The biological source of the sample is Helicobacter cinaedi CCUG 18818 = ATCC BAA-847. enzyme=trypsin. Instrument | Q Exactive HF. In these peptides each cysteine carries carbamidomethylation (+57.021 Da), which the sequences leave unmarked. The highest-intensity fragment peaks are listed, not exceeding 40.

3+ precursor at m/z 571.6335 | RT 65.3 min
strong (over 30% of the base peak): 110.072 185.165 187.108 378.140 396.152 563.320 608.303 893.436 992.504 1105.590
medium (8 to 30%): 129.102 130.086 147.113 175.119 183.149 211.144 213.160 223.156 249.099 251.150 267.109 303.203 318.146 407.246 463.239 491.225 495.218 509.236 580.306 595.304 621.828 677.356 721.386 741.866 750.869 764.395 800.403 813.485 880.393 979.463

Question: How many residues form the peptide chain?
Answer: Peptide length = 15 residues.

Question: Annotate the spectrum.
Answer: 147.113 -> y1+, 303.203 -> y3+, 563.320 -> y5+, 677.356 -> y6+, 764.395 -> y7+, 893.436 -> y8+, 992.504 -> y9+, 1105.590 -> y10+, 621.828 -> y11++, 750.869 -> y13++, 800.403 -> y14++, 213.160 -> b2+, 608.303 -> b5+, 721.386 -> b6+, 129.102 -> y1-H2O+, 130.086 -> y1-NH3+, 741.866 -> y13-H2O++, 185.165 -> a2+, 580.306 -> a5+, 223.156 -> internal-HI-CO, 249.099 -> internal-EH-H2O, 251.150 -> internal-HI, 267.109 -> internal-EH, 318.146 -> internal-PYG, 378.140 -> internal-EEH-H2O, 396.152 -> internal-EEH, 495.218 -> internal-VEEH, 509.236 -> internal-EEHI, 110.072 -> H immonium

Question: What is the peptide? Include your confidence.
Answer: LVEEHIVESNPYGVK
Confidence in the match: 0.99

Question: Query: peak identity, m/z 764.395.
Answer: The signal at m/z 764.395 corresponds to y7+, namely the last 7 residues (SNPYGVK), charge 1+.

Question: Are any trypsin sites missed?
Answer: No missed cleavages.